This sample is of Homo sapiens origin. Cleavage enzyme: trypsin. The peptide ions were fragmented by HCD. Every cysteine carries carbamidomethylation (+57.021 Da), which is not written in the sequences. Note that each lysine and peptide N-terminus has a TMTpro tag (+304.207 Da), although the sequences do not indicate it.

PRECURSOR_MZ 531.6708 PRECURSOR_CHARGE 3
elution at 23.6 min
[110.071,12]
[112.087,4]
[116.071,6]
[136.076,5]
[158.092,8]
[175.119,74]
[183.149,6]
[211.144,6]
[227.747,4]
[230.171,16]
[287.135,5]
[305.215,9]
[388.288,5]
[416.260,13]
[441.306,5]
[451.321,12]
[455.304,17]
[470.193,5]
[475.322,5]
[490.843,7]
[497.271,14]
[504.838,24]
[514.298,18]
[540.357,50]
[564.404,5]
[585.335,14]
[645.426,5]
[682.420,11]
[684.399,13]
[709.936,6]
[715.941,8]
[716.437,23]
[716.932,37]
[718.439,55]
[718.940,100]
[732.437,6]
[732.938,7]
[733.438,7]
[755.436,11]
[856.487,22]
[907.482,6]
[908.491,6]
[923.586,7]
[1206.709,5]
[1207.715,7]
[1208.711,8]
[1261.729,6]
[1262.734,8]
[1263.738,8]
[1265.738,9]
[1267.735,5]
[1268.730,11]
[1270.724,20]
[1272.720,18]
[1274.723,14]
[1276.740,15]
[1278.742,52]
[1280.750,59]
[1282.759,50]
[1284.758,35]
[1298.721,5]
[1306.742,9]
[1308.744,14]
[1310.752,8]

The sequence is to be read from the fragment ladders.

The precursor appears at m/z 531.6708 with charge 3+; its neutral mass is 1591.991 Da.

From a start of water plus a proton (19.018), the y ions read from the C-terminal end:
y1 175.119: +156.101 = R
y? 514.298: +339.179 = a stretch that the mass alone does not identify
y? 585.335: +71.037 = A
y? 684.399: +99.064 = V
y? 755.436: +71.037 = A
y? 856.487: +101.051 = T
From the end of the y ladder to the whole peptide (MH+): 736.51 = K(+304.21) with the terminal +304.21

Combined: KTAVA<339.179>R. These steps give only the mass of each gap.

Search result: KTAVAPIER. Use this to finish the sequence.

339.179 Da is PIE, whose residues add up to 339.179.
Its calculated mass is 1591.991 Da, and the precursor gives 1591.991.

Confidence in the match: 99%
What each peak is: immonium R-NH3 112.087 | y1-NH3+ 158.092 | y1+ 175.119 | y2-NH3+ 287.135 | intact tag 305.215 | b3++ 455.304 | y4-NH3+ 497.271 | b4++ 504.838 | y4+ 514.298 | b5++ 540.357 | y5+ 585.335 | b7++ 645.426 | y6+ 684.399 | y7+ 755.436 | y8+ 856.487